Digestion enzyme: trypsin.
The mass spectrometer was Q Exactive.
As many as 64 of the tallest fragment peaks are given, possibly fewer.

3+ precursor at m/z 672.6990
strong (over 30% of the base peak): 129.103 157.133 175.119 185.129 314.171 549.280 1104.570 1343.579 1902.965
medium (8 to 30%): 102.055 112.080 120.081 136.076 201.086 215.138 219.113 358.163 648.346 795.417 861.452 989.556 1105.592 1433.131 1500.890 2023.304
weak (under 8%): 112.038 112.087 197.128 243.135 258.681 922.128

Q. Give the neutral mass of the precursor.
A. 2015.075 Da, which is the difference m/z − 1.00728 multiplied by 3.

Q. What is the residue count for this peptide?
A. It has 17 residues.

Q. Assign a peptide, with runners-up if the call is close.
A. IAEIEDLKDKNVVTIC[Carbamidomethyl]R
How sure: very high, 99%

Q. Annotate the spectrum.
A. 102.055 = imm(E) | 112.087 = imm(R-NH3) | 157.133 = a2 | 175.119 = y1 | 185.129 = b2 | 197.128 = int. TI-H2O | 201.086 = int. AE | 215.138 = int. TI | 243.135 = int. EI | 314.171 = b3 | 358.163 = int. IED | 549.280 = y4 | 648.346 = y5 | 795.417 = y13++ | 861.452 = y7 | 989.556 = y8 | 1104.570 = y9 | 1902.965 = y16

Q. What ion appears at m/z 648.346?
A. At m/z 648.346: y5, corresponding to the last 5 residues (VTICR), charge 1+.

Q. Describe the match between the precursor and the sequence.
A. The mass error is +1.5 ppm, as the calculated m/z is 672.6980.